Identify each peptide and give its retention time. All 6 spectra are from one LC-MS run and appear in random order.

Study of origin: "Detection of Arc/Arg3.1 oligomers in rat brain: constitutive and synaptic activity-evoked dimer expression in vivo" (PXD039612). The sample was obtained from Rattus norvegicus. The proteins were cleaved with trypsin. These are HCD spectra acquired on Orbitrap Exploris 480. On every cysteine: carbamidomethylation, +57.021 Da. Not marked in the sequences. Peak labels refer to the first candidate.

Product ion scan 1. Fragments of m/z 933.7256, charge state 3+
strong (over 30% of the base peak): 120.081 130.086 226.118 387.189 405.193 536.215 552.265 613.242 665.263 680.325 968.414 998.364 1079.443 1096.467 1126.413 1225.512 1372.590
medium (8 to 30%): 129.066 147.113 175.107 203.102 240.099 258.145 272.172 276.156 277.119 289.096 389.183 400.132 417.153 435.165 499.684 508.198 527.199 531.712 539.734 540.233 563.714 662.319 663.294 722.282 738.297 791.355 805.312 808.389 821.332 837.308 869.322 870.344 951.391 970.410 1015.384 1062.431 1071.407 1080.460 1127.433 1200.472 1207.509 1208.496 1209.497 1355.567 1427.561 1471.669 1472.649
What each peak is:
ion	m/z
y1 +K	147.113
y2 +E	276.156
y3 +E	405.193
y4 +F	552.265
y5 +Q	680.325
y6 +Q	808.389
y7 +C	968.414
y8 +Q	1096.467
y9 +E	1225.512
y10 +F	1372.590
y11 +V	1471.669
b2 +TT	203.102
b9	1071.407
b10 +E	1200.472
b12 +QV	1427.561
y1-17	130.086
y2-18	258.145
y3-18	387.189
y5-18	662.319
y5-17	663.294
y6-17	791.355
y7-17	951.391
y8-17	1079.443
y8-18^2	539.734
y8-17^2	540.233
y9-18	1207.509
y9-17	1208.496
y10-17	1355.567
a2	175.107
internal PQ	226.118
internal FE	277.119
internal QC	289.096
internal PQY	389.183
internal QCQ	417.153
internal PQYM[Oxidation]	536.215
internal PQYM[Oxidation]E	665.263
internal PQYM[Oxidation]EG	722.282
Imm-F	120.081
y9-17+i	1209.497
Plausible peptides:
#1 TTPQYM[Oxidation]EGM[Oxidation]EQVFEQCQQFEEK (prob. 0.99)
Recorded at 61.0 min

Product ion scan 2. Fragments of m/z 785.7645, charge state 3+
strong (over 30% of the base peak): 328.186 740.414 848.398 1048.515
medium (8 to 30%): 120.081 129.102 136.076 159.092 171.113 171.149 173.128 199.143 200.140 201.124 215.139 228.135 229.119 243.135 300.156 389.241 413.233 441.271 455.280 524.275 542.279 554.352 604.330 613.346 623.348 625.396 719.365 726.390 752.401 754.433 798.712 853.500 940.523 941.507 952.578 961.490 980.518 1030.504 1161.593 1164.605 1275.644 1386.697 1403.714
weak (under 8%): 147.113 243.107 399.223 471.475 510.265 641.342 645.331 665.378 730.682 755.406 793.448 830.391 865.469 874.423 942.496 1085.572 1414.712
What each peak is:
ion	m/z
y1 +K	147.113
y3 +IE	389.241
y5 +SQ	604.330
y6 +D	719.365
y7 +E	848.398
y8 +L	961.490
y9 +S	1048.515
y10 +I	1161.593
y11 +N	1275.644
y12 +Q	1403.714
b2 +VV	199.143
b3 +E	328.186
b4 +L	441.271
b5 +L	554.352
b6 +A	625.396
b7 +D	740.414
b8 +I	853.500
b9 +V	952.578
y1-18	129.102
y7-18	830.391
y9-18	1030.504
y12-17	1386.697
a2	171.149
internal IS-28	173.128
internal VQ-28	200.140
internal IS	201.124
internal EL-28	215.139
internal VQ	228.135
internal VE	229.119
internal QN	243.107
internal EL	243.135
internal LAD	300.156
internal ADIV	399.223
Plausible peptides:
#1 VVELLADIVQNISLEDSQIEK (prob. 0.90)
Recorded at 118.0 min

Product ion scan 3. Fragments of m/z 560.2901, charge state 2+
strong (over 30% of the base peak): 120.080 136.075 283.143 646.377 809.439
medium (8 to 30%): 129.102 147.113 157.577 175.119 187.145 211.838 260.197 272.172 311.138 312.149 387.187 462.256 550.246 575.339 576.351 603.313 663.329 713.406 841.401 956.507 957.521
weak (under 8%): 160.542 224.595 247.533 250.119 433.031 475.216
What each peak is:
ion	m/z
y1 +K	147.113
y2 +I	260.197
y4 +SD	462.256
y5 +I	575.339
y6 +A	646.377
y7 +Y	809.439
y8 +F	956.507
b2 +YF	311.138
y1-18	129.102
a2	283.143
internal AISD	387.187
Imm-F	120.080
Imm-Y	136.075
Plausible peptides:
#1 YFYAISDIK (prob. 0.99)
Recorded at 63.0 min

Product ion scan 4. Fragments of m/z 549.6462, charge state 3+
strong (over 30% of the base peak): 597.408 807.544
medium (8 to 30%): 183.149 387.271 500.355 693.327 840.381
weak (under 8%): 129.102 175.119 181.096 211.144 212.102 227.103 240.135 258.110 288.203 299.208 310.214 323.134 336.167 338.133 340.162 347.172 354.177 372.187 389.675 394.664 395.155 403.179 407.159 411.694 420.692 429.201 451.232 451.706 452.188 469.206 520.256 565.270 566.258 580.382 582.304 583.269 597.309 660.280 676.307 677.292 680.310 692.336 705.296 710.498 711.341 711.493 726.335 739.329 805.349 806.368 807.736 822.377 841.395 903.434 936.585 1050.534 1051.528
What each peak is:
ion	m/z
y1 +R	175.119
y2 +L	288.203
y3 +V	387.271
y4 +I	500.355
y5 +P	597.408
y5^2	299.208
y6 +I	710.498
y7 +P	807.544
y8 +E	936.585
b3 +EKN	372.187
b6 +PNQ	711.341
b7 +E	840.381
b7^2	420.692
y5-17	580.382
b2-18	240.135
b3-18	354.177
b4-18	451.232
b5-18	565.270
b5-17	566.258
b6-18	693.327
b6-18^2	347.172
b7-18	822.377
b7-18^2	411.694
internal PI-28	183.149
internal PI	211.144
internal NP	212.102
internal EP	227.103
internal QE	258.110
internal PIV	310.214
internal PNQ	340.162
internal PNQE	469.206
Plausible peptides:
#1 EKNPNQEPIPIVLR (prob. 0.99)
Recorded at 48.8 min

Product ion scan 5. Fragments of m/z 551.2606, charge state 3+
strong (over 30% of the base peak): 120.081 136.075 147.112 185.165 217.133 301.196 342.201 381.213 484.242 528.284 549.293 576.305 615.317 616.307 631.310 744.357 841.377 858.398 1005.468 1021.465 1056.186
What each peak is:
ion	m/z
y1 +K	147.112
y3 +SF	381.213
y4 +F	528.284
y5 +S	615.317
y6 +E	744.357
y7 +N	858.398
y8 +Y	1021.465
b5	484.242
b6 +F	631.310
y7-17	841.377
Imm-F	120.081
Imm-Y	136.075
Plausible peptides:
#1 GTIDPFYNESFSFK (prob. 0.99)
Recorded at 87.8 min

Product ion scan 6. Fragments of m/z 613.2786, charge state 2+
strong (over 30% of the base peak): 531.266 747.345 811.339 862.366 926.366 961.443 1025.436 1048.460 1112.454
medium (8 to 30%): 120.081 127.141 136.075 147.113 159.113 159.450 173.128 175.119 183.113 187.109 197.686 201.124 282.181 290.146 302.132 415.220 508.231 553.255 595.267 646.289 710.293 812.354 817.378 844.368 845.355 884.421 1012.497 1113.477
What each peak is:
ion	m/z
y1 +R	175.119
y3 +WM[Oxidation]	508.231
y4 +S	595.267
y5 +D	710.293
y6 +T	811.339
y7 +D	926.366
y8 +V	1025.436
y9 +S	1112.454
b2 +LS	201.124
b4 +VD	415.220
y4-64	531.266
y6-64	747.345
y7-64	862.366
y8-64	961.443
b2-18	183.113
b3-18	282.181
a2	173.128
internal SV-28	159.113
internal SV	187.109
Plausible peptides:
#1 LSVDTDSWM[Oxidation]R (prob. 0.99)
Recorded at 47.9 min